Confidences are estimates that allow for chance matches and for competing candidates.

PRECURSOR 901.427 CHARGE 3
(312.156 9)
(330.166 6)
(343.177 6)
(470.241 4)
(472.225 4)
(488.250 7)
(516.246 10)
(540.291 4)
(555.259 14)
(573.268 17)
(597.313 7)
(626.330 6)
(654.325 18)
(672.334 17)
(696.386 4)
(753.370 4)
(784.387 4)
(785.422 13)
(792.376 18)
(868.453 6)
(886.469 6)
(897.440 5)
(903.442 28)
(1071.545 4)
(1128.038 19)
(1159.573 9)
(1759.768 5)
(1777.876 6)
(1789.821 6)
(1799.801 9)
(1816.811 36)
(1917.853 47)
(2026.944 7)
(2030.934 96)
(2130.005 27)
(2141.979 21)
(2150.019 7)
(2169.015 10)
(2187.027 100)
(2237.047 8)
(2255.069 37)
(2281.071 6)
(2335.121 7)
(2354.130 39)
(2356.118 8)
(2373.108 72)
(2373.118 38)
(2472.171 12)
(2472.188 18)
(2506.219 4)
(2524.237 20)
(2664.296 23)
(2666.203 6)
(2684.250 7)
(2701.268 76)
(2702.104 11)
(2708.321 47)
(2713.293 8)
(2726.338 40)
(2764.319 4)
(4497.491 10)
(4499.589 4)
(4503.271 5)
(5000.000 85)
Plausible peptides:
1. ETVWGVLTGQAC[Carbamidomethyl]EC[Carbamidomethyl]TSNLVGHEVR [very strong, 99%]
PTMs: carbamidomethylation on C12 and carbamidomethylation on C14
Monoisotopic mass: 2701.2588 Da
Intensity explained: 46%
Cleavages seen: 12 of 23
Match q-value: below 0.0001
Stretches of unproven order: E1-T2, A11-L18, H21-R24
Fragment matches: 312.156 [b3-H2O]; 330.166 [b3]; 343.177 [internal VWG]; 488.250 [a4]; 516.246 [b4]; 540.291 [y4]; 555.259 [b5-H2O]; 573.268 [b5]; 597.313 [y5]; 654.325 [b6-H2O]; 672.334 [b6]; 696.386 [y6]; 785.422 [b7]; 868.453 [b8-H2O]; 886.469 [b8]; 1071.545 [b10]; 1759.768 [y15]; 1799.801 [y16-NH3]; 1816.811 [y16]; 1917.853 [y17]; 2030.934 [y18]; 2130.005 [y19]; 2169.015 [y20-H2O]; 2187.027 [y20]; 2373.108 [y21]; 2472.171 [y22]

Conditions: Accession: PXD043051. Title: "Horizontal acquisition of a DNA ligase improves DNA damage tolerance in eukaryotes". The sample under study is from Adineta vaga. Experimental condition: material: whole animal soluble protein extract. Proteins were digested with trypsin. Acquisition instrument: timsTOF Pro.